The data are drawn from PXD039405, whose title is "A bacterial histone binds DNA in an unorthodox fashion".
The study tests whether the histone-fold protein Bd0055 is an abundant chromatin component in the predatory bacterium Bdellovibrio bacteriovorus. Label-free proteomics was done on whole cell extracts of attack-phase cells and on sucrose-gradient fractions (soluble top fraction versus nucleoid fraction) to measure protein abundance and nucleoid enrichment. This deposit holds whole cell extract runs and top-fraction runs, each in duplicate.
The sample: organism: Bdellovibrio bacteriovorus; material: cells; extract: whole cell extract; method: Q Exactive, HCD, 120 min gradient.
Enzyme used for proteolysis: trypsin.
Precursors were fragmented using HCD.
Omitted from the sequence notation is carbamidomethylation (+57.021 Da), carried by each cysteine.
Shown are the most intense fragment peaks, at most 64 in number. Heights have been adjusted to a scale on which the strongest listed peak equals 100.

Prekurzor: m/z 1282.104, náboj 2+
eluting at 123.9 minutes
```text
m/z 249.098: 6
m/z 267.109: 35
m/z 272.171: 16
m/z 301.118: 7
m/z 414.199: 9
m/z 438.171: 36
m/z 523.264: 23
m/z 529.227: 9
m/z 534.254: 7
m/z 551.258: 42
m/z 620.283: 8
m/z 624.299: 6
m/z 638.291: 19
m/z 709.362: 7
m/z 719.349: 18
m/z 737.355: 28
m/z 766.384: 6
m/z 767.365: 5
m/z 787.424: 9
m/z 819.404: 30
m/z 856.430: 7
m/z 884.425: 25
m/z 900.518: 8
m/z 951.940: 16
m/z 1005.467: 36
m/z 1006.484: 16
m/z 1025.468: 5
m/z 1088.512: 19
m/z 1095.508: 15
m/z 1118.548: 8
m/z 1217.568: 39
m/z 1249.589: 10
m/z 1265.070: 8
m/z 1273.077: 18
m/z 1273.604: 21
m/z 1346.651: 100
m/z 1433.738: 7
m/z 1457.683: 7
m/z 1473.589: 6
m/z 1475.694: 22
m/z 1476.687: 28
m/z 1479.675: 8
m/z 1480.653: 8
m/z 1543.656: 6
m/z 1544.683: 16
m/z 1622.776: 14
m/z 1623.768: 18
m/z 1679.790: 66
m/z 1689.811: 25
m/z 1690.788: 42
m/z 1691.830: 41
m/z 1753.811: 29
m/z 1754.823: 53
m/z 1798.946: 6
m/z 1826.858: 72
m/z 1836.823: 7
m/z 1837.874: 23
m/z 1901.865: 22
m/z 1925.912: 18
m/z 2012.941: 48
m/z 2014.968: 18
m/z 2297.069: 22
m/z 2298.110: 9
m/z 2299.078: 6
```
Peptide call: HEGNISVFGFEPMLGEGGYQAAPR, 0.99
Modifications: none
Molecular formula: C114H167N31O35S
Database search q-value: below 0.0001
Measured neutral mass: 2562.193 Da
Residues whose order the peaks leave open: H1-E2, G3-N4, G15-E16, G17-A22, P23-R24
Ions assigned:
| m/z | ion |
|---|---|
| 1346.651 | y13 |
| 1826.858 | y17 |
| 1679.790 | y16 |
| 2012.941 | y19 |
| 551.258 | b5 |
| 1217.568 | b11 |
| 438.171 | b4 |
| 1005.467 | y10 |
| 267.109 | b2 |
| 819.404 | y8 |
| 737.355 | b7 |
| 1476.687 | y14+i |
| 884.425 | b8 |
| 523.264 | a5 |
| 2297.069 | y22 |
| 1475.694 | y14 |
| 1273.604 | prec-17^2 |
| 1088.512 | b10 |
| 638.291 | b6 |
| 1273.077 | prec-18^2 |
| 1925.912 | y18 |
| 1623.768 | y15+i |
| 719.349 | b7-18 |
| 272.171 | y2 |
| 1622.776 | y15 |
| 1249.589 | y12 |
| 414.199 | int. EGNI |
| 1118.548 | y11 |
| 620.283 | b6-18 |
| 856.430 | a8 |
| 709.362 | a7 |
| 1457.683 | y14-18 |
| 249.098 | b2-18 |